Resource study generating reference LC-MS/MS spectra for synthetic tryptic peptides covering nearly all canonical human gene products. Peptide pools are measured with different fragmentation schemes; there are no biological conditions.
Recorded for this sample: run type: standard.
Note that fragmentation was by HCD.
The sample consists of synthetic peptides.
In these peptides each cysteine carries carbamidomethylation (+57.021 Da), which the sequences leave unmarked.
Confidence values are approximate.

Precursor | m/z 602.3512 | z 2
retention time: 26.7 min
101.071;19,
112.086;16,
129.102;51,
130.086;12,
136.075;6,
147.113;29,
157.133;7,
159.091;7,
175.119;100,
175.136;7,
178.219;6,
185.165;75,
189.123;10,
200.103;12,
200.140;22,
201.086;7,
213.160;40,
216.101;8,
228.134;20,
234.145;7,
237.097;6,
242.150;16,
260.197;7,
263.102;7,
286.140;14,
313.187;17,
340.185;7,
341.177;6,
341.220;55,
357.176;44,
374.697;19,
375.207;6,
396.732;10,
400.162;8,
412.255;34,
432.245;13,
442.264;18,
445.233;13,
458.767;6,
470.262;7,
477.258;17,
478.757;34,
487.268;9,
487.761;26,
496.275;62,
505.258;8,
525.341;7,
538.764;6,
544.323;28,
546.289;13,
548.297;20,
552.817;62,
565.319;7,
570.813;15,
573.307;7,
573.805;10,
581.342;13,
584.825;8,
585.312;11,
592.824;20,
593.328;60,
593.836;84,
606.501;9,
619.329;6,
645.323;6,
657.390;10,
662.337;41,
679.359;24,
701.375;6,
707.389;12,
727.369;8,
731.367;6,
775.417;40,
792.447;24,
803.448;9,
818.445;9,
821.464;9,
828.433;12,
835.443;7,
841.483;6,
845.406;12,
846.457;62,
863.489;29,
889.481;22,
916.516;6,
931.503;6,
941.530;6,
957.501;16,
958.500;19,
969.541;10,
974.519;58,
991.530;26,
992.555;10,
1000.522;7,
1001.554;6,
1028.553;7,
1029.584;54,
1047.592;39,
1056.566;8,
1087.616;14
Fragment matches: 175.119 -> y1, 565.319 -> y4, 679.359 -> y5, 340.185 -> y5++, 792.447 -> y6, 396.732 -> y6++, 863.489 -> y7, 432.245 -> y7++, 496.275 -> y8++, 552.817 -> y9++, 213.160 -> b2, 341.220 -> b3, 412.255 -> b4, 525.341 -> b5, 1029.584 -> b9, 477.258 -> y3-NH3, 548.297 -> y4-NH3, 662.337 -> y5-NH3, 775.417 -> y6-NH3, 846.457 -> y7-NH3, 974.519 -> y8-NH3, 487.761 -> y8-NH3++, 185.165 -> a2, 593.836 -> precursor-NH3++, 200.103 -> internal QA, 200.140 -> internal LN-CO, 228.134 -> internal LN, 242.150 -> internal LQ, 313.187 -> internal LQA, 101.071 -> Q immonium, 112.086 -> R-NH3 immonium, 136.075 -> Y immonium
ID: VLQALNAYRR (confidence 99%)
Elemental formula: C53H90N18O14; Calculated mass: 1202.6884 Da; Precursor mass error: -0.5 ppm; Share of listed intensity explained: 55%; Observed mass: 1202.688 Da; Stretches of unproven order: A7-R9